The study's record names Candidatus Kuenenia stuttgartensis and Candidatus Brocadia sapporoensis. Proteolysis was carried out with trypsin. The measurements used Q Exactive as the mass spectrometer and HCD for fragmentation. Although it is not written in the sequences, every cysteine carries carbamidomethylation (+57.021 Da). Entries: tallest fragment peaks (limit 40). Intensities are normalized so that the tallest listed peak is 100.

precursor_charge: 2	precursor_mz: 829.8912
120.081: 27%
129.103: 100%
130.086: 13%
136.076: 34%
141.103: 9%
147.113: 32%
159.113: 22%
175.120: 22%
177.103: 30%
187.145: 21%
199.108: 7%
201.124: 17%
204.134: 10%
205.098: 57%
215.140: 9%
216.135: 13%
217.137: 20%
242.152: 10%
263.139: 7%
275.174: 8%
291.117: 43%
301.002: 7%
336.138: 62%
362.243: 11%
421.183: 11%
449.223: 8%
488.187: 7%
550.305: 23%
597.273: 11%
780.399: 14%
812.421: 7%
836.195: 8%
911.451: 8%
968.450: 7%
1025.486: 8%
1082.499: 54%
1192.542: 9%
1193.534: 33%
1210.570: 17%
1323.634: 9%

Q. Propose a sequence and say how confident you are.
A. GFMIQGGGMTEGMSKK
Confidence: 0.99

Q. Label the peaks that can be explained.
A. 147.113 [y1 +K]; 362.243 [y3 +SK]; 550.305 [y5 +GM]; 780.399 [y7 +TE]; 968.450 [y9 +GM]; 1025.486 [y10 +G]; 1082.499 [y11 +G]; 1210.570 [y12 +Q]; 1323.634 [y13 +I]; 205.098 [b2 +GF]; 336.138 [b3 +M]; 449.223 [b4 +I]; 129.103 [y1-H2O]; 130.086 [y1-NH3]; 1192.542 [y12-H2O]; 1193.534 [y12-NH3]; 597.273 [y12-NH3++]; 177.103 [a2]; 216.135 [int. SK]; 242.152 [int. IQ]; 120.081 [imm. F]

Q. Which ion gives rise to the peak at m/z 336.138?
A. The ion b3 accounts for m/z 336.138: the first 3 residues (GFM), charge 1+.

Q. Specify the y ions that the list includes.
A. y1, y3, y5, y7, y9, y10, y11, y12 and y13.